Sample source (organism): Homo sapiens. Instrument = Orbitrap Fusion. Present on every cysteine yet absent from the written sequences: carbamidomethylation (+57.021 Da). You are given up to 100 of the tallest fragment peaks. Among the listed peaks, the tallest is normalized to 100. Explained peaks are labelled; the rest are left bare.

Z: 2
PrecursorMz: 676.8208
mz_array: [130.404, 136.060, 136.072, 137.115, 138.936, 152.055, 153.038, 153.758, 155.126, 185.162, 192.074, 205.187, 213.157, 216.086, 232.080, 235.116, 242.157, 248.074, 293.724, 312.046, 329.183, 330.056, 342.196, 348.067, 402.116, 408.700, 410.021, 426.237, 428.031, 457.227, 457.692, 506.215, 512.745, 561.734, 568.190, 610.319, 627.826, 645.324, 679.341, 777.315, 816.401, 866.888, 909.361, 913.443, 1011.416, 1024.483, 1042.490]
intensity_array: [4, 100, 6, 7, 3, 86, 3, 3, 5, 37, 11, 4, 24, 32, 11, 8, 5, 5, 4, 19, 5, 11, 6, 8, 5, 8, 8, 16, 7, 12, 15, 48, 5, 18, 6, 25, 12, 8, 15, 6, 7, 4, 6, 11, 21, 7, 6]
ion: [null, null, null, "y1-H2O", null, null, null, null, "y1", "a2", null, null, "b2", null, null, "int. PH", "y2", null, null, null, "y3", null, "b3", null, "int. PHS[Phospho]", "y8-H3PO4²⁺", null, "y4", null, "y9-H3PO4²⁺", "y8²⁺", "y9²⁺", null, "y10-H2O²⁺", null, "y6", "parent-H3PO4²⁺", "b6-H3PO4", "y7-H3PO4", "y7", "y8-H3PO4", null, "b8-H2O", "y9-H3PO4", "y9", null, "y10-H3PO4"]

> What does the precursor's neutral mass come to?
With 1.00728 as the proton mass, (m/z − 1.00728) × 2 = 1351.627 Da.

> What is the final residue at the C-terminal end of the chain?
Lysine (K)

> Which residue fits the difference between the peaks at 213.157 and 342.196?
The step is 129.039; glutamate (E) has residue mass 129.043 and matches it.

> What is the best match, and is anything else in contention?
{"LVEPHS[Phospho]PSPSSK[Label:13C(6)15N(2)]": "99%"}

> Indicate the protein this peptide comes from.
Zinc finger protein 609 (ZNF609, O15014), residues 571 to 582.

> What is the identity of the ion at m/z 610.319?
The signal at m/z 610.319 corresponds to y6, namely the last 6 residues (PSPSSK), charge 1+.

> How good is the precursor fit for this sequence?
Computed m/z 676.8205, giving +0.4 ppm error.

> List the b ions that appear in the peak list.
b2 and b3.